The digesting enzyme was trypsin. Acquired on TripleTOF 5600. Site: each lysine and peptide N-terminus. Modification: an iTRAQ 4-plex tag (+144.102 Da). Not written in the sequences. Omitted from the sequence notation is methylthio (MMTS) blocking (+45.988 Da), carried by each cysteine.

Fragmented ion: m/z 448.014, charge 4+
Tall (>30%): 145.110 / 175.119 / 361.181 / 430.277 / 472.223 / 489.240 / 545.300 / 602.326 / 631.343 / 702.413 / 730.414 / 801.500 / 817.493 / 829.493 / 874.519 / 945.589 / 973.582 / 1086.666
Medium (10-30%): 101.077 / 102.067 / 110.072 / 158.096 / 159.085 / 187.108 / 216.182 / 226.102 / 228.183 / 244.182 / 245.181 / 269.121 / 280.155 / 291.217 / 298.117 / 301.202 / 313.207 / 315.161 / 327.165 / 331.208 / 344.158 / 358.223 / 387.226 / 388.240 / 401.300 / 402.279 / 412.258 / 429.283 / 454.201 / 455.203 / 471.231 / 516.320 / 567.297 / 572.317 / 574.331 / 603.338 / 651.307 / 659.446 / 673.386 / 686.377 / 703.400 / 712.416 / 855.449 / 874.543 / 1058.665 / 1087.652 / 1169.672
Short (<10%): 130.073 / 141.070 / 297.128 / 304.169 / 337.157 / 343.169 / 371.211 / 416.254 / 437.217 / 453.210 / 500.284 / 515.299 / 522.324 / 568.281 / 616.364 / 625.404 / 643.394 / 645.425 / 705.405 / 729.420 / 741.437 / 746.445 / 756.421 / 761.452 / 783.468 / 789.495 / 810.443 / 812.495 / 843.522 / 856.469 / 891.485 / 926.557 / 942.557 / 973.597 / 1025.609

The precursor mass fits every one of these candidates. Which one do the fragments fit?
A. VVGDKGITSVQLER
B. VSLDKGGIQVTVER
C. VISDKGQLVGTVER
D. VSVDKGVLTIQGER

VSVDKGVLTIQGER, choice D. b and y ions that find a matching peak: 5 for A, 7 for B, 5 for C and 12 for D.

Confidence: almost certain, 99%
Fragment assignments: 145.110 tag ion, 175.119 y(1), 216.182 a(1), 244.182 b(1), 331.208 b(2), 343.169 y(3)-H2O, 344.158 y(3)-NH3, 361.181 y(3), 402.279 a(3), 430.277 b(3), 471.231 y(4)-H2O, 472.223 y(4)-NH3, 489.240 y(4), 545.300 b(4), 574.331 int. SVDK, 602.326 y(5), 817.493 b(5), 874.519 b(6), 945.589 a(7), 973.597 b(7), 1086.666 b(8)